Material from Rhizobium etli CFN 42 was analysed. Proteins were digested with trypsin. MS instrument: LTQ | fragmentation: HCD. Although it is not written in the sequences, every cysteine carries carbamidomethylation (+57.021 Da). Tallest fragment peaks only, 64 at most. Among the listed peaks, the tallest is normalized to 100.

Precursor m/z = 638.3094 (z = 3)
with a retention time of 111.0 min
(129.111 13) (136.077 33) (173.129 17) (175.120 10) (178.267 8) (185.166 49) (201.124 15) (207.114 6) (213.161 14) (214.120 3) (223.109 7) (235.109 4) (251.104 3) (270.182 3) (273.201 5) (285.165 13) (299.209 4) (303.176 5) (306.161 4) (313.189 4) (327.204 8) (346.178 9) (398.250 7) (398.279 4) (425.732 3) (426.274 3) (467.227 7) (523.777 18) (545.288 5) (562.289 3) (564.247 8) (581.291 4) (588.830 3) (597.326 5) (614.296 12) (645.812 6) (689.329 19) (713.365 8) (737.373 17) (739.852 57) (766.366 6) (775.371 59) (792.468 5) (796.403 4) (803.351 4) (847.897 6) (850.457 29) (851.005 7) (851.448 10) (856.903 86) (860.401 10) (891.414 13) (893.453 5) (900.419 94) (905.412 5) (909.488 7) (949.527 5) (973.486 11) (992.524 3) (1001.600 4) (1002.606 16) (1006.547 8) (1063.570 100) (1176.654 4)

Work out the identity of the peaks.
175.120 (y1 +R) | 562.289 (y4 +ACR) | 523.777 (y8(2+)) | 581.291 (y9(2+) +D) | 645.812 (y10(2+) +E) | 689.329 (y11(2+) +S) | 739.852 (y12(2+) +T) | 775.371 (y13(2+) +A) | 856.903 (y14(2+) +Y) | 900.419 (y15(2+) +S) | 201.124 (b2 +IS) | 803.351 (y6-NH3) | 766.366 (y13-H2O(2+)) | 847.897 (y14-H2O(2+)) | 891.414 (y15-H2O(2+)) | 346.178 (b3-H2O) | 173.129 (a2) | 207.114 (internal YA-CO) | 223.109 (internal SY-CO) | 235.109 (internal YA) | 251.104 (internal SY) | 136.077 (Y immonium)

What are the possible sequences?
1. ISYATSEDLLEEACRR (confidence 0.99)

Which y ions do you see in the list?
y1, y4, y8, y9, y10, y11, y12, y13, y14 and y15.

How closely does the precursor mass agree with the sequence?
Calculated m/z 638.3072 implies an error of +3.5 ppm.

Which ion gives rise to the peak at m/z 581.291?
The peak at m/z 581.291 is assigned to y9(2+), which represents the last 9 residues (DLLEEACRR), charge 2+.

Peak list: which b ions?
b2.